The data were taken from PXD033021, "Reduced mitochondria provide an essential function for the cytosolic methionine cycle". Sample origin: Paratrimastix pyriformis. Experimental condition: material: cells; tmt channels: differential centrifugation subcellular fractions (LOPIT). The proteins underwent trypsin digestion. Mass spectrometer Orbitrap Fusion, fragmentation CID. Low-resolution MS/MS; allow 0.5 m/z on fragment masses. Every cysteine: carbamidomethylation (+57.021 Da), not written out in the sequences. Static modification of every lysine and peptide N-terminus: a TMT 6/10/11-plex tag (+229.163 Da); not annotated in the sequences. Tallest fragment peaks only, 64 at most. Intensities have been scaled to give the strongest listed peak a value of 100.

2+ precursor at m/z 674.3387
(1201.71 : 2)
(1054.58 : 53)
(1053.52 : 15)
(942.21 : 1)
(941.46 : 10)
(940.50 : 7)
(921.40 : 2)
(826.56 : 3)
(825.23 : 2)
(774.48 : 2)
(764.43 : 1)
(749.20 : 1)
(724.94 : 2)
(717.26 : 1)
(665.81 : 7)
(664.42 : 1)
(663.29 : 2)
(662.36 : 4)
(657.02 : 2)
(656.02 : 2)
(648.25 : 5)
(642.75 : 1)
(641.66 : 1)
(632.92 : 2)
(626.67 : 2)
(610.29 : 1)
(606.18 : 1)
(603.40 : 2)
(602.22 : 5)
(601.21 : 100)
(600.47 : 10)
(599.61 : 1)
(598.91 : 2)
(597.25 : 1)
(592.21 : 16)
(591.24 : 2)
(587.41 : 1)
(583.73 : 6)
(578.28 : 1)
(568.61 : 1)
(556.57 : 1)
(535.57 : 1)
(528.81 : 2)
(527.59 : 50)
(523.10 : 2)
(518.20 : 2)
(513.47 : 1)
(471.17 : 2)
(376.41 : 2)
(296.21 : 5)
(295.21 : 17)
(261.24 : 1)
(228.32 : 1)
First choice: VDFAYDLFE (70%) or something unlisted (30%)
Measured neutral mass: 1346.663 Da
Fragment matches: y2+ at 295.21, y4+ at 523.10, b4+ at 662.36, b4+ iso1 at 663.29, b5+ at 825.23, b6+ at 940.50, b7+ at 1053.52